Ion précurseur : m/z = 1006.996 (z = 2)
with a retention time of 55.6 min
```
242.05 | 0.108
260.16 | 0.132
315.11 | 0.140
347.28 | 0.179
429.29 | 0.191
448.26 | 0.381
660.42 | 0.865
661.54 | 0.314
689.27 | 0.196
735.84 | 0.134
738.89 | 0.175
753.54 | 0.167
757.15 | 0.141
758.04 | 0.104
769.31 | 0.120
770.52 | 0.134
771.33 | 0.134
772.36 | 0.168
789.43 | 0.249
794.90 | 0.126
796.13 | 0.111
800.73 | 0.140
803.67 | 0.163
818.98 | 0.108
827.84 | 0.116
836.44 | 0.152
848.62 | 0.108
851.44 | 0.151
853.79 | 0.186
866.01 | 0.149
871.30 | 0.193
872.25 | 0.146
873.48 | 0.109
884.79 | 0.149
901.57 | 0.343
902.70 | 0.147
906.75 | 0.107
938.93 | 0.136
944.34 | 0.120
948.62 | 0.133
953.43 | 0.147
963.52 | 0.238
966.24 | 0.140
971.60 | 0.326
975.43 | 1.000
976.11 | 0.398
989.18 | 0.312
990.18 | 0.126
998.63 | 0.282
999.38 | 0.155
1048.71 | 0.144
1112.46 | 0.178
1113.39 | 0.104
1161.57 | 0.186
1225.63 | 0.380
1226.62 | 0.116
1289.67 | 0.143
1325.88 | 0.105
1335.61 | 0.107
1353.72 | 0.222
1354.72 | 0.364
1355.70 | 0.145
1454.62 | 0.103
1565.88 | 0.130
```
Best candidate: KGGETSEM[+15.9949]YLIQPDTSIK
Probability: 99%
Modifications: oxidation on M8
Calculated monoisotopic mass: 2011.9772 Da
Backbone bonds with an ion: 8 of 17
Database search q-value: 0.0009
Residues the ladder does not order: K1-E7, Y9-L10, P13-D14, I17-K18
Assignments:
260.16	y2
347.28	y3
448.26	y4
660.42	y6
661.54	y6+i
689.27	b7
836.44	b8
901.57	y8
902.70	y8+i
1112.46	b10
1113.39	b10+i
1225.63	b11
1226.62	b11+i
1335.61	b12-18
1353.72	b12
1565.88	b14

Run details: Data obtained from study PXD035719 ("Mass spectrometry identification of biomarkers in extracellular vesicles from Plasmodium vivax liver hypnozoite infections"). Sample details: material: plasma extracellular vesicles. enzyme=trypsin. Instrument and fragmentation method: Orbitrap Fusion Lumos, HCD. Fragment m/z values are accurate only to about 0.5.